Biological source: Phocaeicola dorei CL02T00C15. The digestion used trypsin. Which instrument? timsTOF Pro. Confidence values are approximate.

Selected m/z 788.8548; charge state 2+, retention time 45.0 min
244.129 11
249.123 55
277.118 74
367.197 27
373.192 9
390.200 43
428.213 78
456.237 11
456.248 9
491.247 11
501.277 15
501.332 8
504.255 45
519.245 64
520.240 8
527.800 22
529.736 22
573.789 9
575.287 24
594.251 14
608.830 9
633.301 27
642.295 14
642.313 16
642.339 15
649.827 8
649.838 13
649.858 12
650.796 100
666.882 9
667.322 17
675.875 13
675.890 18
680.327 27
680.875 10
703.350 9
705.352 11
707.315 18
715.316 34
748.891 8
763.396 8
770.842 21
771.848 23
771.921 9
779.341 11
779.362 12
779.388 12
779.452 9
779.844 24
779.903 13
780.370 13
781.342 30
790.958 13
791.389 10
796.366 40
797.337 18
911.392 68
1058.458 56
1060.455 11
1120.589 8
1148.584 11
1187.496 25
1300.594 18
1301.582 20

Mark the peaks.
- 367.197: y3 +YGK
- 504.255: y4 +H
- 633.301: y5 +E
- 796.366: y6 +Y
- 911.392: y7 +D
- 1058.458: y8 +F
- 529.736: y8^2
- 1187.496: y9 +E
- 594.251: y9^2
- 1300.594: y10 +L
- 650.796: y10^2
- 715.316: y11^2 +E
- 277.118: b2 +FE
- 390.200: b3 +L
- 519.245: b4 +E
- 781.342: b6 +FD
- 779.341: y6-NH3
- 249.123: a2
- 491.247: a4
- 779.844: precursor-H2O^2

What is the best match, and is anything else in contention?
FELEFDYEHYGK - 0.99

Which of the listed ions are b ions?
b2, b3, b4 and b6.